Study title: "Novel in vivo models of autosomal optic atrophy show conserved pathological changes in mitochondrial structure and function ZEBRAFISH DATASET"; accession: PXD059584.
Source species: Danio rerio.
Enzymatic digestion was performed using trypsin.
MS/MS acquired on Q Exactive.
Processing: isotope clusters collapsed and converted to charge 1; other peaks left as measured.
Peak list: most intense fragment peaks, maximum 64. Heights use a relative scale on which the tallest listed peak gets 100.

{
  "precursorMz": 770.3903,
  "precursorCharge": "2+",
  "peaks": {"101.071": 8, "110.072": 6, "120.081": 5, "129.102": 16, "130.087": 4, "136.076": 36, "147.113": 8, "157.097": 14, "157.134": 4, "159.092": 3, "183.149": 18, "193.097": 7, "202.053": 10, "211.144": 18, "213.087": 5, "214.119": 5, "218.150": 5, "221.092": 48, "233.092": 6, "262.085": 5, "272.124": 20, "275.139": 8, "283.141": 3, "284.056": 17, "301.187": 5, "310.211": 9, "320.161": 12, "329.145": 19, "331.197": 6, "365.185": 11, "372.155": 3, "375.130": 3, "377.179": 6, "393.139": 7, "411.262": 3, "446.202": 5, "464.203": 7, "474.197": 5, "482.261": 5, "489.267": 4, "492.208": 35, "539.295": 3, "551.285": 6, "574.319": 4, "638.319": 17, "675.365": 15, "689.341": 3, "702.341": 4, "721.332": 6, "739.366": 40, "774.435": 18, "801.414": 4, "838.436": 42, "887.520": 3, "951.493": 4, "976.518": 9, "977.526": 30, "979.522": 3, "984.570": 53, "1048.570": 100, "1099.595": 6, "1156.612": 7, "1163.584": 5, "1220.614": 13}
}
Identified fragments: y1+ +K at 147.113; y2+ +A at 218.150; y3+ +M[Oxidation] at 365.185; y5+ +SV at 551.285; y6+ +S at 638.319; y7+ +T at 739.366; y8+ +V at 838.436; y10+ +PI at 1048.570; y12+ +GD at 1220.614; b2+ +YG at 221.092; b3+ +V at 320.161; b4+ +G at 377.179; b5+ +D at 492.208; b7+ +PI at 702.341; b8+ +V at 801.414; y1-H2O+ at 129.102; y1-NH3+ at 130.087; y3-CH4SO+ at 301.187; y6-CH4SO+ at 574.319; y7-CH4SO+ at 675.365; y8-CH4SO+ at 774.435; y9-CH4SO+ at 887.520; y10-CH4SO+ at 984.570; y11-CH4SO+ at 1099.595; y12-CH4SO+ at 1156.612; b5-H2O+ at 474.197; a2+ at 193.097; internal-GV at 157.097; internal-PI-CO at 183.149; internal-PI at 211.144; internal-DP at 213.087; internal-GVG at 214.119; internal-VGD at 272.124; internal-PIV at 310.211; internal-GVGD at 329.145; internal-PIVT at 411.262; imm(Y) at 136.076
Proposed peptides:
1. YGVGDPIVTSSVM[Oxidation]AK: 0.99
Formula: C67H110N16O23S
Monoisotopic mass: 1538.7650 Da
Intensity explained: 78%
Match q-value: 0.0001
From protein: Titin isoform X1 (ttn.2, A0AC58GHF7)
Residues: 18167-18181
Organism: Danio rerio